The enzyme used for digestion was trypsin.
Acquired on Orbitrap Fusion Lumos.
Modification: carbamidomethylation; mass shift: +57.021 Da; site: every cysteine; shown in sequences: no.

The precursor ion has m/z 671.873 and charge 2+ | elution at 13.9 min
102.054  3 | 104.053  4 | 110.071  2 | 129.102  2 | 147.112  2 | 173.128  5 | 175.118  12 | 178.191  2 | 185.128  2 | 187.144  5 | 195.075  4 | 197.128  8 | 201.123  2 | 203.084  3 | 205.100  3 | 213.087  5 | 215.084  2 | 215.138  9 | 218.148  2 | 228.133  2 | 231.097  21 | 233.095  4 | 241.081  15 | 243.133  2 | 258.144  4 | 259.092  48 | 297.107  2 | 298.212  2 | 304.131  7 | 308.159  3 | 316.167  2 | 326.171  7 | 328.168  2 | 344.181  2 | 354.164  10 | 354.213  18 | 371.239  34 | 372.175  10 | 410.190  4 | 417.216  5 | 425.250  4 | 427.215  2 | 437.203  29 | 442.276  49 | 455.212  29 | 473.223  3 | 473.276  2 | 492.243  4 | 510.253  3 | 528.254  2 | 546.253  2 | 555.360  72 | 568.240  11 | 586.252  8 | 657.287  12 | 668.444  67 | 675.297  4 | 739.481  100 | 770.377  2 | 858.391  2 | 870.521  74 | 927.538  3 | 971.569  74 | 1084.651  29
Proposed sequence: EELTMAILAPVR
Confidence: 99%
Modifications: none; Molecular formula: C59H103N15O18S; Intensity explained: 87%; Cleavages seen: 9 of 11; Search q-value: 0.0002; Precursor neutral mass: 1341.731 Da; Order not shown by the fragments: P10-V11
Labelled peaks:
102.054  3 a1 | 104.053  4 Imm-M | 110.071  2 none | 129.102  2 none | 147.112  2 none | 173.128  5 none | 175.118  12 y1 | 178.191  2 none | 185.128  2 internal AI | 187.144  5 internal LT-CO | 195.075  4 none | 197.128  8 internal PV | 201.123  2 none | 203.084  3 internal MA | 205.100  3 internal TM-CO | 213.087  5 none | 215.084  2 internal TM-H2O | 215.138  9 internal LT | 218.148  2 none | 228.133  2 none | 231.097  21 a2 | 233.095  4 internal TM | 241.081  15 b2-H2O | 243.133  2 internal EL | 258.144  4 none | 259.092  48 b2 | 297.107  2 none | 298.212  2 internal AIL | 304.131  7 internal TMA | 308.159  3 none | 316.167  2 internal MAI | 326.171  7 none | 328.168  2 none | 344.181  2 a3 | 354.164  10 b3-H2O | 354.213  18 y3-NH3 | 371.239  34 y3 | 372.175  10 b3 | 410.190  4 none | 417.216  5 internal LTMA | 425.250  4 y4-NH3 | 427.215  2 none | 437.203  29 none | 442.276  49 y4 | 455.212  29 b4-H2O | 473.223  3 b4 | 473.276  2 none | 492.243  4 none | 510.253  3 none | 528.254  2 none | 546.253  2 none | 555.360  72 y5 | 568.240  11 none | 586.252  8 b5-H2O | 657.287  12 b6-H2O | 668.444  67 y6 | 675.297  4 b6 | 739.481  100 y7 | 770.377  2 b7-H2O | 858.391  2 none | 870.521  74 y8 | 927.538  3 none | 971.569  74 y9 | 1084.651  29 y10